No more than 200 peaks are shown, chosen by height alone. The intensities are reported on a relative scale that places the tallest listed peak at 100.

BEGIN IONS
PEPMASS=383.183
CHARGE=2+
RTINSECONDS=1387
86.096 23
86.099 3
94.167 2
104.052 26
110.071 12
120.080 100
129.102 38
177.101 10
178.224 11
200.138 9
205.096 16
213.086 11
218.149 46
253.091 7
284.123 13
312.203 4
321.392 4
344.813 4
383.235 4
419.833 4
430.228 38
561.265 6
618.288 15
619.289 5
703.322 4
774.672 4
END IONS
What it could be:
  FGMPDAK | high
Mods: none | Chemical formula: C34H52N8O10S | Bonds covered: 4 of 6
Assignments:
| m/z | ion |
|---|---|
| 104.052 | M immonium |
| 120.080 | F immonium |
| 129.102 | y1-H2O |
| 177.101 | a2 |
| 200.138 | y2-H2O |
| 205.096 | b2 |
| 213.086 | int(PD) |
| 218.149 | y2 |
| 284.123 | int(PDA) |
| 430.228 | y4 |
| 561.265 | y5 |
| 618.288 | y6 |
| 619.289 | y6 M+1 |

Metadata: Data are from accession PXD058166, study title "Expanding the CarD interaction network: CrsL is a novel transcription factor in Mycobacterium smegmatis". The origin of the sample is Mycolicibacterium smegmatis. Sample details: material: cells; genotype: CarD-FLAG; treatment: anhydrotetracycline induction; dose: 1 ng/mL anhydrotetracycline; time: stationary phase (24 h); medium: Middlebrook 7H9 with 0.2% glycerol and 0.05% Tween 80; extract: anti-FLAG immunoprecipitation eluate. Cleavage enzyme: trypsin. Spectra were recorded on Orbitrap Fusion Lumos using HCD fragmentation.